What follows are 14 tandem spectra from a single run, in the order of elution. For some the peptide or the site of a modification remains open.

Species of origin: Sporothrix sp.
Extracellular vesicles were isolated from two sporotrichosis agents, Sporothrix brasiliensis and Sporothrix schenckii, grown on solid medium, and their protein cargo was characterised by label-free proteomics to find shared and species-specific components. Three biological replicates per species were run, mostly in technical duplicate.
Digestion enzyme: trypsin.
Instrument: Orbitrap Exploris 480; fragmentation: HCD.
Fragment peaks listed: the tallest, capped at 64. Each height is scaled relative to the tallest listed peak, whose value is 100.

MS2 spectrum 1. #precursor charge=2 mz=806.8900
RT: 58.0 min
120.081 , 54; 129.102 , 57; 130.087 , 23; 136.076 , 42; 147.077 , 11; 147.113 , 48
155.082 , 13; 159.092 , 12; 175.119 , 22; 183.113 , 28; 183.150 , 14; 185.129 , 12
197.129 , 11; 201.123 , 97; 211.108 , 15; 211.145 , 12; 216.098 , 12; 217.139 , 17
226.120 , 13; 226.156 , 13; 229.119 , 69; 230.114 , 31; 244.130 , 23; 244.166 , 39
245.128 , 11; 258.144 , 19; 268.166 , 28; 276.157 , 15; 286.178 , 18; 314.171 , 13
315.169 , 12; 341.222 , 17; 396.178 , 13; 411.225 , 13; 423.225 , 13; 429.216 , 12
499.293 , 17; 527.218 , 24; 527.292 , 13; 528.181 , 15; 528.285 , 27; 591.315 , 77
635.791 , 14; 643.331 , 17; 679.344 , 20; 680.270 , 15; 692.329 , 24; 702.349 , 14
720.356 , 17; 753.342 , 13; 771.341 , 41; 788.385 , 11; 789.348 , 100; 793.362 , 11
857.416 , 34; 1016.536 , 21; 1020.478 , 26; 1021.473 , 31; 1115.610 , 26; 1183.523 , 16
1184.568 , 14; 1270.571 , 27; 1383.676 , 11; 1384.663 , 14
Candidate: EVLSYYHEPAFEK picked at isotope +1 [99%]
Share of listed intensity explained: 48%
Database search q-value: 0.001
Measured neutral mass: 1611.765 Da (M+1 peak)
Assigned peaks:
- 120.081: immonium F
- 129.102: y1-H2O
- 130.087: y1-NH3
- 136.076: immonium Y
- 147.113: y1
- 201.123: a2
- 211.108: b2-H2O
- 229.119: b2
- 258.144: y2-H2O
- 276.157: y2
- 411.225: b4-H2O
- 423.225: y3
- 429.216: y7++
- 591.315: y5
- 635.791: y10++
- 692.329: y11++
- 702.349: y6-H2O
- 720.356: y6
- 857.416: y7
- 1020.478: y8
- 1021.473: b8
- 1270.571: y10
- 1383.676: y11

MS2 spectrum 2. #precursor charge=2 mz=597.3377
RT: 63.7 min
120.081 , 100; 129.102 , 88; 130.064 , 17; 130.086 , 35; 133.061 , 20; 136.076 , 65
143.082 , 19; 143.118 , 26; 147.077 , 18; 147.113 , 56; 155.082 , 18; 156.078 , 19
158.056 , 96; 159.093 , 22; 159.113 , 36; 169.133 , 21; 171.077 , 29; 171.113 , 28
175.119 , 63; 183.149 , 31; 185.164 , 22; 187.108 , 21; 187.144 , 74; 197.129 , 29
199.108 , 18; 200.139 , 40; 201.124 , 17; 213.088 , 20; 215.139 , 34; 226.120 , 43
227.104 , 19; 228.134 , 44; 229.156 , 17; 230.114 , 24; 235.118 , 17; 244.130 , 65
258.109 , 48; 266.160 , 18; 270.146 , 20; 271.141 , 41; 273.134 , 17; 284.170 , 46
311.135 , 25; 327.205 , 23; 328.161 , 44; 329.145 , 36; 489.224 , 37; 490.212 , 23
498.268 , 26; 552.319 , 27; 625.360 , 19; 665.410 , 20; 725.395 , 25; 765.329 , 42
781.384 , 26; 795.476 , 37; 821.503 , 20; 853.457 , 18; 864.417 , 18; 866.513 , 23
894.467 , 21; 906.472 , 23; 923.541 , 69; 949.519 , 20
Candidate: [Carbamyl]-NLGAGLVEIHK [85%]; alternatively something unlisted [15%]
Share of listed intensity explained: 28%
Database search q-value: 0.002
Measured neutral mass: 1192.661 Da
Assigned peaks:
- 129.102: y1-H2O
- 130.086: y1-NH3
- 147.113: y1
- 158.056: b1
- 266.160: y2-H2O
- 271.141: b2
- 284.170: y2
- 311.135: b3-NH3
- 328.161: b3
- 625.360: y5
- 795.476: y7
- 866.513: y8
- 923.541: y9

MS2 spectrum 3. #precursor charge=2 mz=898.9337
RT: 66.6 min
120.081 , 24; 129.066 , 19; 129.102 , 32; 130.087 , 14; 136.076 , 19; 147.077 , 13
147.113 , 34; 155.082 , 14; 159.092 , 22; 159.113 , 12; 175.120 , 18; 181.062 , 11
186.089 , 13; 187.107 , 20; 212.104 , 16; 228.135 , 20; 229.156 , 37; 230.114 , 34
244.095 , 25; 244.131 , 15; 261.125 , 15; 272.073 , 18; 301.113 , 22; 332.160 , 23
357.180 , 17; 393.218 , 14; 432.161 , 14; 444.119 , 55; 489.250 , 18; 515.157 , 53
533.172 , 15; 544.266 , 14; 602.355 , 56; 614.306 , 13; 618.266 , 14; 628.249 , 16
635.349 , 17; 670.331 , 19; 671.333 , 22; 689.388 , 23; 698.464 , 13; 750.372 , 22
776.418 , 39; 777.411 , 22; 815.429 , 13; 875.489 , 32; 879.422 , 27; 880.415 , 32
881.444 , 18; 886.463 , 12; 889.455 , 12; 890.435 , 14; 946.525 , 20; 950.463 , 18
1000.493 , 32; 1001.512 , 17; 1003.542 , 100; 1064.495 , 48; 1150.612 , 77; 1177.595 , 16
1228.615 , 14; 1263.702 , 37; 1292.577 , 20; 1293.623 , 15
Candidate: EC[Carbamidomethyl]DGALFGAVSSPSTAVK picked at isotope +1 [99%]
Share of listed intensity explained: 52%
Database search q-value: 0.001
Measured neutral mass: 1795.853 Da (M+1 peak)
Assigned peaks:
- 120.081: immonium F
- 129.066: internal GA
- 129.102: y1-H2O
- 130.087: y1-NH3
- 147.113: y1
- 159.113: internal VS-CO
- 187.107: internal VS
- 228.135: internal GAV
- 229.156: y2-NH3
- 244.095: internal DGA
- 272.073: b2-H2O
- 357.180: internal DGAL
- 444.119: b4-H2O
- 515.157: b5-H2O
- 533.172: b5
- 602.355: y6
- 628.249: b6-H2O
- 689.388: y7
- 776.418: y8
- 875.489: y9
- 946.525: y10
- 1003.542: y11
- 1150.612: y12
- 1263.702: y13

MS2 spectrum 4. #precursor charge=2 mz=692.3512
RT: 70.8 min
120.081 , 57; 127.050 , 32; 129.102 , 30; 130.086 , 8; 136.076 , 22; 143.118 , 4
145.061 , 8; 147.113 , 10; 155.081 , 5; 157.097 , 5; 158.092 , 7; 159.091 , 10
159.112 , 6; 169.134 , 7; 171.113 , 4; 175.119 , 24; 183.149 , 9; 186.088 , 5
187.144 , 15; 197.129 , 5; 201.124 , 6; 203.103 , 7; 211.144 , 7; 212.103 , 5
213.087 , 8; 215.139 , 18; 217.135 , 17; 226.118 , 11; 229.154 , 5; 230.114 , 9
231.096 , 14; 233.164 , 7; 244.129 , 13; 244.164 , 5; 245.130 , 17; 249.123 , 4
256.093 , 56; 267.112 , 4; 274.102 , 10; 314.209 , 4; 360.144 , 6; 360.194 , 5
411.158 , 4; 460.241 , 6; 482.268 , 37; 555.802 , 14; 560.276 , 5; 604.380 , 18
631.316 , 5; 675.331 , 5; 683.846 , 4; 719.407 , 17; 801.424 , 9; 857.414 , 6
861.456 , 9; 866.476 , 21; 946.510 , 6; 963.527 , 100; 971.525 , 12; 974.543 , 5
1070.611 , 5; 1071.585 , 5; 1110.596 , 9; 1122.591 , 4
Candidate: [Carbamyl]-TEFPFDSTIKR [90%]
Share of listed intensity explained: 56%
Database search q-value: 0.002
Measured neutral mass: 1382.688 Da
Assigned peaks:
- 120.081: immonium F
- 145.061: b1
- 158.092: y1-NH3
- 175.119: y1
- 187.144: internal TI-CO
- 197.129: internal TI-H2O
- 215.139: internal TI
- 217.135: internal FP-CO
- 245.130: internal FP
- 256.093: b2-H2O
- 274.102: b2
- 482.268: y8++
- 555.802: y9++
- 604.380: y5
- 719.407: y6
- 866.476: y7
- 946.510: y8-NH3
- 963.527: y8
- 1110.596: y9

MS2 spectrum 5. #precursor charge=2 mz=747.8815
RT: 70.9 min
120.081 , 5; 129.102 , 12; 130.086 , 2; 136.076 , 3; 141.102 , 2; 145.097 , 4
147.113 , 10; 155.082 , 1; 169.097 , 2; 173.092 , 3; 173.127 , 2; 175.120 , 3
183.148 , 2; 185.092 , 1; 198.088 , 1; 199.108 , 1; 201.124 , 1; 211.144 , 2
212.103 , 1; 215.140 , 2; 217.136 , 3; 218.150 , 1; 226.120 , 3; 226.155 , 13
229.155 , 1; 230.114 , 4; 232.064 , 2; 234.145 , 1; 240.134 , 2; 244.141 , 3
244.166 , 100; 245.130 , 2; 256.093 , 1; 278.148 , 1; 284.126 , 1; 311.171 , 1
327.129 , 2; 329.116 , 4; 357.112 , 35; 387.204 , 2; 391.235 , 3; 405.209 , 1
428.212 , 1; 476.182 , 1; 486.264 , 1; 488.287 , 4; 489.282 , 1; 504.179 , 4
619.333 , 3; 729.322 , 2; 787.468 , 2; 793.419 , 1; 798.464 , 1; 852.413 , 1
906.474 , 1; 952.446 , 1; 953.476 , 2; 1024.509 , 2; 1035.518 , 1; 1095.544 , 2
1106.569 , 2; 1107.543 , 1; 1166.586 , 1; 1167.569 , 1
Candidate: TAGSAAELDEFALAK picked at isotope +1 [45%]; alternatively TAGSAAELDEFAIAK picked at isotope +1 [45%]
The I/L forms fit the peaks equally well.
Measured neutral mass: 1493.748 Da (M+1 peak)
Assigned peaks (first sequence):
- 120.081: immonium F
- 129.102: y1-H2O
- 130.086: y1-NH3
- 145.097: a2
- 147.113: y1
- 155.082: b2-H2O
- 173.092: b2
- 201.124: y2-NH3
- 212.103: b3-H2O
- 218.150: y2
- 230.114: b3
- 1106.569: y10

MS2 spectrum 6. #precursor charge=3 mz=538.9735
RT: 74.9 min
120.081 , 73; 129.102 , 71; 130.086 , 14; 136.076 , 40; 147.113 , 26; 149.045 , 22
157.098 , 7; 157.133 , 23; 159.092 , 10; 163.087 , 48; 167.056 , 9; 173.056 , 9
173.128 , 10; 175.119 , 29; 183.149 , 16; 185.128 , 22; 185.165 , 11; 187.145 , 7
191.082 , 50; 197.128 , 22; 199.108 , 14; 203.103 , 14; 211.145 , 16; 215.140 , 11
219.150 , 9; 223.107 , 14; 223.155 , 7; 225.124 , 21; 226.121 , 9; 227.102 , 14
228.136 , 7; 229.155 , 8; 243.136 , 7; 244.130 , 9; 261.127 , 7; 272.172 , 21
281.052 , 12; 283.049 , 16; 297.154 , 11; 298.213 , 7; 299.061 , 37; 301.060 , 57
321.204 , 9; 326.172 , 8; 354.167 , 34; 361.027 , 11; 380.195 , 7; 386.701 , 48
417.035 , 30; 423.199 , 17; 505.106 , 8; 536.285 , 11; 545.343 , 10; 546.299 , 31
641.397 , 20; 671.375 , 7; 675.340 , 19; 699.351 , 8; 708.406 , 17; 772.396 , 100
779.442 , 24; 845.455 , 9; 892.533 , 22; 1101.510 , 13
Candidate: [Carbamyl]-LEHIYFKPAQVVK [60%]; alternatively something unlisted [40%]
Measured neutral mass: 1613.899 Da
Assigned peaks:
- 120.081: immonium F
- 129.102: a1
- 130.086: y1-NH3
- 136.076: immonium Y
- 147.113: y1
- 157.098: b1
- 173.128: y3++
- 229.155: y2-NH3
- 297.154: internal PAQ
- 321.204: y6++
- 380.195: internal EHI
- 423.199: b3
- 536.285: b4
- 641.397: y6
- 699.351: b5

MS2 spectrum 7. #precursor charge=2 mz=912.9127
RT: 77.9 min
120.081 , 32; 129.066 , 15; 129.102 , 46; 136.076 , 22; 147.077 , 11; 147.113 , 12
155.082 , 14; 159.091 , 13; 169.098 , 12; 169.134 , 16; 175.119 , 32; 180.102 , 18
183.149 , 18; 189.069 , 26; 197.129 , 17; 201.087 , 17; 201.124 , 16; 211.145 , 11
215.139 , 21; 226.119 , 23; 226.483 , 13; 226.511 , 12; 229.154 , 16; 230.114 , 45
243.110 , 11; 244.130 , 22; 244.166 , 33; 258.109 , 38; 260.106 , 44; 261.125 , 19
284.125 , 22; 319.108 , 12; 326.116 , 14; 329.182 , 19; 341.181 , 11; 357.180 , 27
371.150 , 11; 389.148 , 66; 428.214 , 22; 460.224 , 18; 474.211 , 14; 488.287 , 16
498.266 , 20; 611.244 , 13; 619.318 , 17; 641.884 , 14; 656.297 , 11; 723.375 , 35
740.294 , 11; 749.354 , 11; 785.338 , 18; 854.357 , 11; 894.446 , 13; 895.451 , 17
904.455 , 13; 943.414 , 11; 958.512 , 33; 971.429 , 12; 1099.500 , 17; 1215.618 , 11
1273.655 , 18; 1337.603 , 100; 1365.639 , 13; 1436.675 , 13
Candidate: MGAEVPADSLGDEWKGY [75%]; alternatively something unlisted [25%]
Measured neutral mass: 1823.811 Da
Assigned peaks:
- 136.076: immonium Y
- 159.091: immonium W
- 189.069: b2
- 258.109: internal GAE
- 260.106: b3
- 284.125: internal PAD
- 389.148: b4
- 656.297: b7
- 785.338: b15-NH3++
- 854.357: y7
- 1337.603: y12
- 1436.675: y13

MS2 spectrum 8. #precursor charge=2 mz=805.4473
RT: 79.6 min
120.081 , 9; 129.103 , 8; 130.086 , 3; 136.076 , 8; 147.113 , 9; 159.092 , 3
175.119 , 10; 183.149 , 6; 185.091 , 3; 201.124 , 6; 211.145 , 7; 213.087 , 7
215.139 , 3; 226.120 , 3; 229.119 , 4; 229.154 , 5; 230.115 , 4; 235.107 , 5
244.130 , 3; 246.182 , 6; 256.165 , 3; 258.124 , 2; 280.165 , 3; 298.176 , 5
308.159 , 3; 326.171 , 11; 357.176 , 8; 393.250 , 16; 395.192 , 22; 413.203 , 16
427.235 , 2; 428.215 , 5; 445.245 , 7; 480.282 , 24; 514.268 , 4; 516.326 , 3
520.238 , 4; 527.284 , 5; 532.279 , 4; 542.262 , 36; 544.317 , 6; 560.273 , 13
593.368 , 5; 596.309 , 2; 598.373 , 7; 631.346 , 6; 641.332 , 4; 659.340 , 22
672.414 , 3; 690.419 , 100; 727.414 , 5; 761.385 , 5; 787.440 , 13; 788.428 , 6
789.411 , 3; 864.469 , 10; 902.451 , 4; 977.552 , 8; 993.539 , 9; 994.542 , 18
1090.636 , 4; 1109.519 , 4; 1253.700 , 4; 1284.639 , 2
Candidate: DIQYLLHEPLVNR [80%]; alternatively something unlisted [20%]
Measured neutral mass: 1608.880 Da
Assigned peaks:
- 136.076: immonium Y
- 175.119: y1
- 201.124: a2
- 229.119: b2
- 357.176: b3
- 520.238: b4
- 598.373: y5
- 727.414: y6
- 864.469: y7
- 977.552: y8
- 1090.636: y9
- 1253.700: y10

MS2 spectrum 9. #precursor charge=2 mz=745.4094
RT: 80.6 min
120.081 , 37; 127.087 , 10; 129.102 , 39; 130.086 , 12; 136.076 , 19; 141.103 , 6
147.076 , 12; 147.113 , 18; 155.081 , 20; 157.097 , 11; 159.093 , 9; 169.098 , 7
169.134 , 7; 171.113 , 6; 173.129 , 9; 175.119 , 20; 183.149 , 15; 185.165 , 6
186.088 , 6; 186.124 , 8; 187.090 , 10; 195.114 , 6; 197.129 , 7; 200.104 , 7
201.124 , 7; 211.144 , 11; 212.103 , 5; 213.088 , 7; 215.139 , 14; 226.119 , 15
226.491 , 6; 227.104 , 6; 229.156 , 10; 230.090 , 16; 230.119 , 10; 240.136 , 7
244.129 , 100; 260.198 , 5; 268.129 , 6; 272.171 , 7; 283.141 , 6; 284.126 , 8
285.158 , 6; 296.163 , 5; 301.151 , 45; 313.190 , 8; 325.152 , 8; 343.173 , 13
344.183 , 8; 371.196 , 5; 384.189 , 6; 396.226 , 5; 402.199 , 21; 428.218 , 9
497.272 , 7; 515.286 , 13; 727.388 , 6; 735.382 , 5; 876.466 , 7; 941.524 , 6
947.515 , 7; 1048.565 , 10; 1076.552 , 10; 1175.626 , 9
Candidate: QGVGVGFDDGVVVIK picked at isotope +1 [75%]; alternatively something unlisted [25%]
Measured neutral mass: 1488.804 Da (M+1 peak)
Assigned peaks:
- 120.081: immonium F
- 129.102: y1-H2O
- 130.086: y1-NH3
- 147.113: y1
- 186.088: b2
- 260.198: y2
- 268.129: b3-NH3
- 285.158: b3
- 325.152: b4-NH3
- 1048.565: y10

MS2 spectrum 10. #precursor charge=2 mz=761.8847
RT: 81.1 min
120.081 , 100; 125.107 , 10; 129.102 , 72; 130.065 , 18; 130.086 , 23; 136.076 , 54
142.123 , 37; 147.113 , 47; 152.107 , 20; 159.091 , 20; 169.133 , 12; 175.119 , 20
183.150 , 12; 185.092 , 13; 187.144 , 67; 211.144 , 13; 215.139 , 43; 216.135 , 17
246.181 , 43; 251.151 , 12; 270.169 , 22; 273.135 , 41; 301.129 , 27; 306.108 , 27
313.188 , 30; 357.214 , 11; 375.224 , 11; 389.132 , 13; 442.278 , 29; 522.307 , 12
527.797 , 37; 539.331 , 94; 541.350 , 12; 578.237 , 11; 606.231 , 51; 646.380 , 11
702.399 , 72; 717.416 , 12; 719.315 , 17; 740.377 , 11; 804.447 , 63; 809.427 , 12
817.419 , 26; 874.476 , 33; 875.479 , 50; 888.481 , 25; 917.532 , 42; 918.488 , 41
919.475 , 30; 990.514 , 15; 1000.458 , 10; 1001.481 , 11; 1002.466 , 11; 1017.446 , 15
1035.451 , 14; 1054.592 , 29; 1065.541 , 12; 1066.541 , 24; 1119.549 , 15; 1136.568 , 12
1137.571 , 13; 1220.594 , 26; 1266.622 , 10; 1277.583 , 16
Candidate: [Carbamyl]-DFYHLSAGTLEVK [60%]; alternatively something unlisted [40%]
Measured neutral mass: 1521.755 Da
Assigned peaks:
- 120.081: immonium F
- 129.102: y1-H2O
- 130.086: y1-NH3
- 136.076: immonium Y
- 147.113: y1
- 246.181: y2
- 306.108: b2
- 357.214: y3-H2O
- 375.224: y3
- 527.797: y10++
- 578.237: a4
- 606.231: b4
- 646.380: y6
- 717.416: y7
- 719.315: b5
- 804.447: y8
- 917.532: y9
- 1017.446: b9-H2O
- 1035.451: b9
- 1054.592: y10
- 1277.583: b11

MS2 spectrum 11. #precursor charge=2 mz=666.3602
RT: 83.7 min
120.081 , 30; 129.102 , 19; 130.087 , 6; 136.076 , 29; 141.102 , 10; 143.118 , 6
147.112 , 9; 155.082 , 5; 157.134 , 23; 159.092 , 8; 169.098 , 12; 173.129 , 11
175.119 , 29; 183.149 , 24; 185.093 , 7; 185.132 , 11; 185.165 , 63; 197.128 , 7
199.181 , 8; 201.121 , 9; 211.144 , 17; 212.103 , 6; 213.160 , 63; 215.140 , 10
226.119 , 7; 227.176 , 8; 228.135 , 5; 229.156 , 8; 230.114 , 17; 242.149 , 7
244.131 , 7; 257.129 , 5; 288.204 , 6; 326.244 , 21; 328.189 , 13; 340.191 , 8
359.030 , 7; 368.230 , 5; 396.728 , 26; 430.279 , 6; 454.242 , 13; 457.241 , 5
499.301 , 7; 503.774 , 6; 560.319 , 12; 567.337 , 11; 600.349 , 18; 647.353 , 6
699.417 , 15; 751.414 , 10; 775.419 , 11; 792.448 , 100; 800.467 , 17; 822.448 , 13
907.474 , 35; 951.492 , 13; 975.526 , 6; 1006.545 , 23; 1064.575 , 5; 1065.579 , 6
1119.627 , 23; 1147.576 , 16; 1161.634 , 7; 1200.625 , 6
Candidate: ALGDSLQDIMIR [75%]; alternatively something unlisted [25%]
Measured neutral mass: 1330.706 Da
Assigned peaks:
- 157.134: a2
- 175.119: y1
- 185.132: b2
- 242.149: b3
- 288.204: y2
- 647.353: y5
- 775.419: y6
- 975.526: y8
- 1147.576: y10

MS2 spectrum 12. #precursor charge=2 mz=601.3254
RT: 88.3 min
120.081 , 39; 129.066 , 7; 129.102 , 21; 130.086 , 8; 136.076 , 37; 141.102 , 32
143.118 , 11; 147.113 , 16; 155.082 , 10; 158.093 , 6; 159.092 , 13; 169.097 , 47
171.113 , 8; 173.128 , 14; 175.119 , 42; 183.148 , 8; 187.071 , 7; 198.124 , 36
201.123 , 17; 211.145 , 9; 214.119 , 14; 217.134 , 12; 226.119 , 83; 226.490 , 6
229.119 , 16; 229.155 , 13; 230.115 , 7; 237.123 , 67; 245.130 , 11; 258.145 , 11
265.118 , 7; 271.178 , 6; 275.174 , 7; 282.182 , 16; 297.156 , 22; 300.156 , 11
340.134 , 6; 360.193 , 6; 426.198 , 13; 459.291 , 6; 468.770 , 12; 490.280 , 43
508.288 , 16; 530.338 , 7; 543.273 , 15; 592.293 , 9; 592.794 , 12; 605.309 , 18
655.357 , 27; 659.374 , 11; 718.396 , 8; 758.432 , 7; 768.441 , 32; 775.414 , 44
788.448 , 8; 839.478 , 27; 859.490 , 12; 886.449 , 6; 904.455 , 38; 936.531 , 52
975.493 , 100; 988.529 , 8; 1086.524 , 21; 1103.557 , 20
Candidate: [Carbamyl]-AVETVEAAIQK [35%]; alternatively something unlisted [65%]
Measured neutral mass: 1200.636 Da
Assigned peaks:
- 129.102: y1-H2O
- 130.086: y1-NH3
- 147.113: y1
- 214.119: b2
- 258.145: y2-NH3
- 275.174: y2
- 426.198: b4-H2O
- 459.291: y4
- 530.338: y5
- 543.273: b5
- 659.374: y6
- 758.432: y7
- 859.490: y8
- 988.529: y9

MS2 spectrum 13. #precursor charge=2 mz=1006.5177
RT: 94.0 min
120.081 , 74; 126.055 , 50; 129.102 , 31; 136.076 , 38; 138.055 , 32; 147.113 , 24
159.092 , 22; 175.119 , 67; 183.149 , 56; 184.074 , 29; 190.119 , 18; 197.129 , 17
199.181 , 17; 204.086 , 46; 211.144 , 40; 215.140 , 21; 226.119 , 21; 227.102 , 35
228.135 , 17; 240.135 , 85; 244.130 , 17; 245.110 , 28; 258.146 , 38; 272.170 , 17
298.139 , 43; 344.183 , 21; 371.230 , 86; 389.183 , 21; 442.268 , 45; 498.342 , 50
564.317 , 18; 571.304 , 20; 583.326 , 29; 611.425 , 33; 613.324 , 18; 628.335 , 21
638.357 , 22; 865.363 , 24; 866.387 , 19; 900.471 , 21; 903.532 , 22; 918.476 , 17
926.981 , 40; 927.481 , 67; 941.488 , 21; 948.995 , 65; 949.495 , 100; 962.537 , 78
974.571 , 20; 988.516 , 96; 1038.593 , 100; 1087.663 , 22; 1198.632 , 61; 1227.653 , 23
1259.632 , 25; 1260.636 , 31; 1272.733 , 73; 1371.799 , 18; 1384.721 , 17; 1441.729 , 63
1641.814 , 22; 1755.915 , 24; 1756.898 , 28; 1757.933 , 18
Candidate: [Carbamyl]-TLIAEGWC[Carbamidomethyl]PTNDLPLIR [90%]
Share of listed intensity explained: 31%
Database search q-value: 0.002
Measured neutral mass: 2011.021 Da
Assigned peaks:
- 159.092: immonium W
- 175.119: y1
- 240.135: b2-H2O
- 258.146: b2
- 371.230: b3
- 442.268: b4
- 498.342: y4
- 571.304: b5
- 611.425: y5
- 628.335: b6
- 1038.593: y9
- 1198.632: y10
- 1384.721: y11
- 1441.729: y12
- 1641.814: y14

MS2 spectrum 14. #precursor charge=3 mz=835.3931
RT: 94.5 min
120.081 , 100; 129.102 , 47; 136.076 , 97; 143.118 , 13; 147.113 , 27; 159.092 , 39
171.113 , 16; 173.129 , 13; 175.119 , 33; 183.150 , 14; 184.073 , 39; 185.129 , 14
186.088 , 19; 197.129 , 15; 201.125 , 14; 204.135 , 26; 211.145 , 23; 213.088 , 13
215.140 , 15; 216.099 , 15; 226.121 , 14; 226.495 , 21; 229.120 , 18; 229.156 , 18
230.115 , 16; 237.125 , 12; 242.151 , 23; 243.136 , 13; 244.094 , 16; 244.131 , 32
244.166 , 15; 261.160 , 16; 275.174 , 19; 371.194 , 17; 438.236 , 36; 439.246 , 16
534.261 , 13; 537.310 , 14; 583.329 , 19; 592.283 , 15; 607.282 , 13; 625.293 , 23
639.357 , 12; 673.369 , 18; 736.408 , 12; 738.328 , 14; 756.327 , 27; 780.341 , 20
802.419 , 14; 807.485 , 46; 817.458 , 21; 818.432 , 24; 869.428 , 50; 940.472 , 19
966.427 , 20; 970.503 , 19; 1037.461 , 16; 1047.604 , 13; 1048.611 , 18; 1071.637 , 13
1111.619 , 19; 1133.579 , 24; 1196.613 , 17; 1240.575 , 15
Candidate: [Carbamyl]-LHTETMIANEGMYTGQFVYAGK [80%]; alternatively something unlisted [20%]
Measured neutral mass: 2503.157 Da
Assigned peaks:
- 120.081: immonium F
- 129.102: a1
- 136.076: immonium Y
- 147.113: y1
- 185.129: internal IA
- 186.088: internal AN
- 204.135: y2
- 216.099: internal NE-CO
- 244.094: internal NE
- 275.174: y3
- 438.236: y4
- 537.310: y5
- 592.283: b10++
- 607.282: b5-H2O
- 625.293: b5
- 738.328: b6-H2O
- 756.327: b6
- 869.428: b7
- 940.472: b8
- 970.503: y9
- 1037.461: b9-NH3
- 1133.579: y10
- 1240.575: b11